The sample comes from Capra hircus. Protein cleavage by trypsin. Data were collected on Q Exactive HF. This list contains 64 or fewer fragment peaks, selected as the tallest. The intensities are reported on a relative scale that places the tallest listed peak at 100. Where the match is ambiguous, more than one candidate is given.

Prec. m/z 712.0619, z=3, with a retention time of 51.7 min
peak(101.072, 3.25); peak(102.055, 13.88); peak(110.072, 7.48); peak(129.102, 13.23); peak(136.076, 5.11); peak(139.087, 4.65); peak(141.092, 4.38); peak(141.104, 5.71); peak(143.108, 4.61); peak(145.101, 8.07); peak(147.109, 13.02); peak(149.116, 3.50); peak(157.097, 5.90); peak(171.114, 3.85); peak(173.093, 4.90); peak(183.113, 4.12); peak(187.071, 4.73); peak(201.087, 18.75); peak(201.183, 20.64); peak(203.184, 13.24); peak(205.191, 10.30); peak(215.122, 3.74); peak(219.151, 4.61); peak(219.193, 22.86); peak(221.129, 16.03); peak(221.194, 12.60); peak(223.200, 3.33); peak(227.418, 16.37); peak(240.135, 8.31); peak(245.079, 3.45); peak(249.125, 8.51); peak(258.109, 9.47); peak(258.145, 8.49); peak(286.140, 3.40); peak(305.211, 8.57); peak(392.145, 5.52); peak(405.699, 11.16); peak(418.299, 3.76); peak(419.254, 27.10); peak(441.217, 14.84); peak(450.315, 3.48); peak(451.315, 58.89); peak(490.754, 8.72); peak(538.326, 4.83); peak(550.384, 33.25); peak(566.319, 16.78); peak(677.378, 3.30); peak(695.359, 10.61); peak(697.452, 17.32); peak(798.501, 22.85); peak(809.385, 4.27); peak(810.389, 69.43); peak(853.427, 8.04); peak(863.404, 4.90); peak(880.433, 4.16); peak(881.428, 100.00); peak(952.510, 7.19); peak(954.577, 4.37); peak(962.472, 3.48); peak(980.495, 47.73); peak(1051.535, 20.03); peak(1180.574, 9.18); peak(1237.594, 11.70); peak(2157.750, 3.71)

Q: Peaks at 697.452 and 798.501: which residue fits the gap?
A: The gap is 101.049, which matches threonine (T), residue mass 101.048.

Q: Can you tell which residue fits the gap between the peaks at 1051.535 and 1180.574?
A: Subtraction gives 129.039, which matches the residue mass of glutamate (E) (129.043).

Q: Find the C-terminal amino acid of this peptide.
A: Lysine (K).

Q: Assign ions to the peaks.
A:
102.055,Imm-E
129.102,int. GV-CO
157.097,int. GV
171.114,int. AV
173.093,int. AE-CO
187.071,int. DA
201.087,int. AE
240.135,int. GVT-H2O
258.109,int. AEG
258.145,int. GVT
286.140,int. DAV
305.211,intact tag
392.145,int. FED
419.254,b1
451.315,y1
538.326,a2
550.384,y2
566.319,b2
695.359,b3
697.452,y3
798.501,y4
810.389,b4
853.427,a5
881.428,b5
980.495,b6
1051.535,b7
1180.574,b8
1237.594,b9

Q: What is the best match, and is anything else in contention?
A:
* (itraq8)-NFEDAVAEGVTFVK(itraq8) (99%)

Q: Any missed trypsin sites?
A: No, none.

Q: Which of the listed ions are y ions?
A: y1, y2, y3 and y4.

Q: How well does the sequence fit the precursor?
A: Computed m/z 712.0595, giving +3.3 ppm error.

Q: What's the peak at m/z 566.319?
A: The identity of the m/z 566.319 peak is b2: the first 2 residues (NF), charge 1+.